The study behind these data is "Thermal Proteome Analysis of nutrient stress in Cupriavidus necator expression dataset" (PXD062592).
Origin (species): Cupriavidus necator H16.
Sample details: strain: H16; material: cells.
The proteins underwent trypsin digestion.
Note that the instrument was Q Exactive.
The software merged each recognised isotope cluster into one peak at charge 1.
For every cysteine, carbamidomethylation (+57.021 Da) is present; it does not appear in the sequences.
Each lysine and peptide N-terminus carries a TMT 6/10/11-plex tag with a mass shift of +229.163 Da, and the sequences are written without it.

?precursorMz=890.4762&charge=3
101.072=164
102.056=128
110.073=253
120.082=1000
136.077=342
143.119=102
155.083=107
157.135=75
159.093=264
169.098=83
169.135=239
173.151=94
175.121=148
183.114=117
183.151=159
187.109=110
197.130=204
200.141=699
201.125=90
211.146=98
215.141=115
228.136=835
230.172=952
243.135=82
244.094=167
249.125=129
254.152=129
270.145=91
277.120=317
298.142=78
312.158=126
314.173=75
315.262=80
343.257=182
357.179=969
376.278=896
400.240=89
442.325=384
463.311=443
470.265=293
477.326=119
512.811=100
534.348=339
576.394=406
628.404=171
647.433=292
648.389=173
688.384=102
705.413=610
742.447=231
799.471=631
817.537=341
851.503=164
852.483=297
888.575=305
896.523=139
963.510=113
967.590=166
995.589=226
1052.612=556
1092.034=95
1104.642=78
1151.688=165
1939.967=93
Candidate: IVWNGPVGVFEFDQFGNGTK
P(correct): 99%
Mods: only the fixed ones
Calculated mass: 2668.4055 Da
Explained intensity: 48%
Protein: Phosphoglycerate kinase (pgk, Q0KE56)
Neutral mass: 2668.407 Da
Cleavage: one end was not made by the enzyme
Order not fixed by the main ion series: F10-Q14
Fragment ions:
imm(F)	120.082
intact tag	230.172
y(1)	376.278
b(5)	799.471
y(5)	705.413
b(8)	1052.612
b(2)	442.325
y(3)	534.348
y(6)	852.483
imm(W)	159.093
b(4)	742.447
b(7)	995.589
b(1)	343.257
y(4)	648.389
b(3)	628.404
b(9)	1151.688
imm(Q)	101.072
b(6)	896.523
GPV internal	254.152
imm(E)	102.056
y(2)	477.326
y(7)-NH3	963.510
y(5)-NH3	688.384
a(1)	315.262